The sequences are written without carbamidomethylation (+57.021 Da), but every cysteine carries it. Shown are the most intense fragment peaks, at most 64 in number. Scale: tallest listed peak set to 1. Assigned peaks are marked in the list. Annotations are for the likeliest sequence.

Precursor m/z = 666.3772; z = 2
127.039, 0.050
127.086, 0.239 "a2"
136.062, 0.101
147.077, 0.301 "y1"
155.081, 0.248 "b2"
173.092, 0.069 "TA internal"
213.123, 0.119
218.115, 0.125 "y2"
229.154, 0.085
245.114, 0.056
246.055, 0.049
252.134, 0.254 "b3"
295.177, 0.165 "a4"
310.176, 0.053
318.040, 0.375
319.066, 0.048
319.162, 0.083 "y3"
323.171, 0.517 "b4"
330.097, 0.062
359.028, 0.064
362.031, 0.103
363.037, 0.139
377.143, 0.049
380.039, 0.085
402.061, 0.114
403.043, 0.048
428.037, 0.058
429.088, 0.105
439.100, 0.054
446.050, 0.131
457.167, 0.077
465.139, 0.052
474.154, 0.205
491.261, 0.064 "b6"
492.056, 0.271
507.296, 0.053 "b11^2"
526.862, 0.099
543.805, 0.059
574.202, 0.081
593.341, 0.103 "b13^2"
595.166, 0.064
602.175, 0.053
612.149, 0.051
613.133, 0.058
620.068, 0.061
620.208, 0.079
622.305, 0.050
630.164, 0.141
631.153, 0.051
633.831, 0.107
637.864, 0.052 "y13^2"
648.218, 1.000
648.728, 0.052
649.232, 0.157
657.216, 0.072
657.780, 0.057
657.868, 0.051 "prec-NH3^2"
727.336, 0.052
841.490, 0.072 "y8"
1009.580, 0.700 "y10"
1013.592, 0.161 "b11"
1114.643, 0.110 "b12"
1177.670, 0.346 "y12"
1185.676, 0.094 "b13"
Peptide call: GPPAPAPRVAVTAQ
Conf.: near certain, 99%
Alternatives: none in contention
Chemical formula: C59H98N18O17 | Calculated mass: 1330.7357 Da | Share of listed intensity explained: 44% | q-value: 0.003 | Neutral mass: 1330.740 Da | Order not fixed by the main ion series: P5-A6, P7-V11

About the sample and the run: Organism: Homo sapiens. Sample details: strain: A375; material: melanoma cells; genotype: wild type; extract: MHC class I immunopeptides (mild acid elution); method: Orbitrap Astral, data dependent acquisition. Peptides analyzed as is, no protease digest. The fragments were produced by HCD.